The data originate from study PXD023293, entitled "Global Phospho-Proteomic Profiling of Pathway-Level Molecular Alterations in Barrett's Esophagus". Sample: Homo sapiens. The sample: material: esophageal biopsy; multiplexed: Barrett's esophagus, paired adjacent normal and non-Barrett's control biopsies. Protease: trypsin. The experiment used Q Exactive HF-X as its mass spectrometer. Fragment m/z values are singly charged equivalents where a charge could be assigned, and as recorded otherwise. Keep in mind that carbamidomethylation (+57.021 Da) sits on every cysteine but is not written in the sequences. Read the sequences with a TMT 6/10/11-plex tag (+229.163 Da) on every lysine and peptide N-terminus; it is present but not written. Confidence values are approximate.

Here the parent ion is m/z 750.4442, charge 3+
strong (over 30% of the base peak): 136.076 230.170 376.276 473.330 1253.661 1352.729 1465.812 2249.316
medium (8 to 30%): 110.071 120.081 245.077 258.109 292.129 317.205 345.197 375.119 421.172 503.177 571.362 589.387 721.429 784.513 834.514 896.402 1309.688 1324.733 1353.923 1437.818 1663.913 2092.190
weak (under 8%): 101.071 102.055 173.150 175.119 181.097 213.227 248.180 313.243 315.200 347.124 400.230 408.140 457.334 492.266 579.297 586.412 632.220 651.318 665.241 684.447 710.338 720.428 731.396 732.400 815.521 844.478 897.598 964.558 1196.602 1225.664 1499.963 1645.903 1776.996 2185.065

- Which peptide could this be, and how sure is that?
  DFSMADKVLPTIPK 99%

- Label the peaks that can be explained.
  y(2) = 473.330, tag ion = 230.170, p = 2249.316, y(1) = 376.276, b(8) = 1352.729, b(7) = 1253.661, b(9) = 1465.812, y(5) = 784.513, a(8) = 1324.733, b(6) = 896.402, b(1) = 345.197, y(8) = 1353.923, a(1) = 317.205, a(9) = 1437.818, b(11) = 1663.913, immonium F = 120.081, y(6) = 897.598, b(3) = 579.297, y(3) = 586.412, b(11)-18 = 1645.903, b(4) = 710.338, b(12) = 1776.996, a(7) = 1225.664, b(2) = 492.266, internal KV = 457.334